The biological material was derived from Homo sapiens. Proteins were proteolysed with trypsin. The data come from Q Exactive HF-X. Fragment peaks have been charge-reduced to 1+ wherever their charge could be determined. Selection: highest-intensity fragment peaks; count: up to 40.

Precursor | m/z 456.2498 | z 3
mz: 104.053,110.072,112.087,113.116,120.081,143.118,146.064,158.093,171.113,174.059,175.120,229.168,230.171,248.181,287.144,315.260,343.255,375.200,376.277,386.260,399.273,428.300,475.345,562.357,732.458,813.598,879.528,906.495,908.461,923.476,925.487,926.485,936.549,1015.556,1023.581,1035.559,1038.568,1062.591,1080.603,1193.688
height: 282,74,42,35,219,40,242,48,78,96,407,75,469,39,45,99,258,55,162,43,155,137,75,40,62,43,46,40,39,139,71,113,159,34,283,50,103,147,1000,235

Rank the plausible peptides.
[Acetyl]-MLGSGFK[TMT6plex]AER, 0.99

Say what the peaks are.
104.05 = M immonium, 112.09 = R-NH3 immonium, 120.08 = F immonium, 143.12 = internal LG-CO, 146.06 = a1, 158.09 = y1-NH3, 171.11 = internal LG, 174.06 = b1, 175.12 = y1, 230.17 = cleaved tag, 287.14 = b2, 375.20 = y3, 562.36 = internal GFK[TMT6plex], 732.46 = y4, 879.53 = y5, 936.55 = y6, 1023.58 = y7, 1062.59 = y8-H2O, 1080.60 = y8, 1193.69 = y9

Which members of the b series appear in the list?
b1 and b2.

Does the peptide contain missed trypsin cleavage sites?
1 left uncut: after K7.

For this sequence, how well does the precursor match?
The theoretical value, m/z 456.2499, yields a relative error of -0.1 ppm.